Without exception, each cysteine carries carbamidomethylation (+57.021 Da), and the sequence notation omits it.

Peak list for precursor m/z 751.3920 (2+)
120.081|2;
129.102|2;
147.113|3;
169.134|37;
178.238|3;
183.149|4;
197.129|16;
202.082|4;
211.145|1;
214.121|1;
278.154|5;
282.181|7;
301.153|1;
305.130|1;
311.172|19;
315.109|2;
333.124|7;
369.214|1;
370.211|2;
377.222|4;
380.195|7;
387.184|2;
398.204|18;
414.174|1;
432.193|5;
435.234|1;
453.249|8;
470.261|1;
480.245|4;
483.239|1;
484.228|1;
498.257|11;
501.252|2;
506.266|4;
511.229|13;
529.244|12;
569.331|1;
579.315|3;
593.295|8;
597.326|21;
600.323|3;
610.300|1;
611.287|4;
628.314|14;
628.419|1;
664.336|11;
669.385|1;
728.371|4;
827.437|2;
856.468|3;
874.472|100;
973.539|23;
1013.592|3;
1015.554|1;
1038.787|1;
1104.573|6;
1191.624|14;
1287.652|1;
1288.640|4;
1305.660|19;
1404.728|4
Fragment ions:
ion	m/z
y1 +K	147.113
y2 +M	278.154
y3 +V	377.222
y4 +E	506.266
y5 +S	593.295
y6 +A	664.336
y8 +PI	874.472
y9 +V	973.539
y10 +M	1104.573
y11 +S	1191.624
y12 +N	1305.660
y13 +V	1404.728
b2 +PV	197.129
b3 +N	311.172
b4 +S	398.204
b5 +M	529.244
b6 +V	628.314
y1-H2O	129.102
y8-H2O	856.468
y12-H2O	1287.652
y12-NH3	1288.640
b4-H2O	380.195
b5-H2O	511.229
b6-H2O	610.300
b6-NH3	611.287
a2	169.134
a4	370.211
a5	501.252
a6	600.323
internal-PI-CO	183.149
internal-NS	202.082
internal-PI	211.145
internal-VN	214.121
internal-PIA	282.181
internal-VNS	301.153
internal-NSM	333.124
internal-PIAS	369.214
internal-VNSM	432.193
internal-PIASE	498.257
internal-PIASEV	597.326
Leading candidate: PVNSMVPIASEVMK
Confidence in the match: 99%
Competing matches: none found
Formula: C65H112N16O20S2
Mass error: +0.9 ppm
Backbone bonds with an ion: 12 of 13
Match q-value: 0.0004
Observed mass: 1500.769 Da

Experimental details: The study covers Spodoptera frugiperda and Trichoplusia ni. The sample: strain: High Five; material: cells; extract: tryptic peptides, high pH reversed-phase prefractionated; method: MaxQuant Andromeda peak list, HCD FTMS. The proteins had been digested by trypsin. Multiply charged fragments may be listed at their singly charged m/z, since the data were charge-deconvoluted.